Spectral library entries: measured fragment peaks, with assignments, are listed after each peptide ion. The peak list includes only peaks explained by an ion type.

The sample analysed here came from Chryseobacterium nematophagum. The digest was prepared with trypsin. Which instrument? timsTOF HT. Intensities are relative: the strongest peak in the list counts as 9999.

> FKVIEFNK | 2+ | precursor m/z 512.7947
(244.131, 440) <y2-NH3>
(261.154, 481) <y2>
(276.171, 774) <b2>
(375.242, 1269) <b3>
(408.225, 1476) <y3>
(519.262, 403) <y4-H2O>
(537.265, 2402) <y4>
(617.365, 487) <b5>
(632.346, 651) <y5-H2O>
(650.353, 4672) <y5>
(731.412, 565) <y6-H2O>
(732.393, 464) <y6-NH3>
(749.422, 9999) <y6>
(877.516, 2357) <y7>
Reliability: 99%

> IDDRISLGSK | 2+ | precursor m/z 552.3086
(258.144, 117) <int. SLG>
(291.164, 269) <y3>
(483.212, 244) <b4-NH3>
(491.284, 244) <y5>
(500.248, 298) <b4>
(543.303, 310) <precursor-H2O 2+>
(543.794, 118) <precursor-NH3 2+>
(604.357, 177) <y6>
(613.332, 252) <b5>
(672.367, 526) <a6>
(700.358, 658) <b6>
(760.465, 327) <y7>
(785.452, 674) <a7>
(813.449, 476) <b7>
(842.471, 461) <a8>
(857.488, 145) <y8-H2O>
(858.471, 171) <y8-NH3>
(870.468, 1599) <b8>
(875.495, 2171) <y8>
(929.511, 523) <a9>
(939.497, 139) <b9-H2O>
(957.499, 759) <b9>
(972.498, 890) <y9-H2O>
(973.483, 222) <y9-NH3>
(990.527, 1143) <y9>
(1103.609, 9999) <precursor>
Reliability: 99%